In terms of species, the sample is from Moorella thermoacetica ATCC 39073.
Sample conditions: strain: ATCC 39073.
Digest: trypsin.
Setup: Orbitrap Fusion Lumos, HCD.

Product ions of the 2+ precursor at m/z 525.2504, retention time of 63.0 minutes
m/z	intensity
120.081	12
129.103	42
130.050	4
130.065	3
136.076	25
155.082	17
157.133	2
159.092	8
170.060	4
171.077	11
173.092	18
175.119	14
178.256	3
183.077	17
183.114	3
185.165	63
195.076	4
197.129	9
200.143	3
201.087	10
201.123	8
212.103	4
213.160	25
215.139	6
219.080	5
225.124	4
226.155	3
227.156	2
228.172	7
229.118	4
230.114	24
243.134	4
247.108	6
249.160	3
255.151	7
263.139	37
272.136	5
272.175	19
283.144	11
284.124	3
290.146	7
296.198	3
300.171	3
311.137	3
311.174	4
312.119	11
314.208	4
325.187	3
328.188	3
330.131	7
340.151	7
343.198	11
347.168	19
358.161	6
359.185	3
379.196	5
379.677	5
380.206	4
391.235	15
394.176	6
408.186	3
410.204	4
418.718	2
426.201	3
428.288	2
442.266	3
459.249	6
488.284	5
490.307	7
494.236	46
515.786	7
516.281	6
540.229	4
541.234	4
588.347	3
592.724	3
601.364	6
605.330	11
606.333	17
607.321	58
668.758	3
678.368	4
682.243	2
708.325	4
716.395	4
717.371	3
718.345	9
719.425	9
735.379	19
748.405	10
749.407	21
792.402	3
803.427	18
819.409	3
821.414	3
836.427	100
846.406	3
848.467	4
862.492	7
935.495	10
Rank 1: DMSDLAIER (probable)
Theoretical neutral mass: 1048.4859 Da | Error: +0.3 ppm | Matched intensity: 5% | Backbone bonds with an ion: 5 of 8
Ion assignments:
- 175.119: y1
- 219.080: a2
- 488.284: y4
- 601.364: y5
- 716.395: y6
- 803.427: y7
Apparently also in the isolation window: LVTQLFGDR, charge 2, m/z 524.79; its peaks: b2 213.160, y2 290.146, b3 314.208, y3 347.168, b4 442.266, y4 494.236, y5 607.321, y6 735.379, y7 836.427, y8 935.495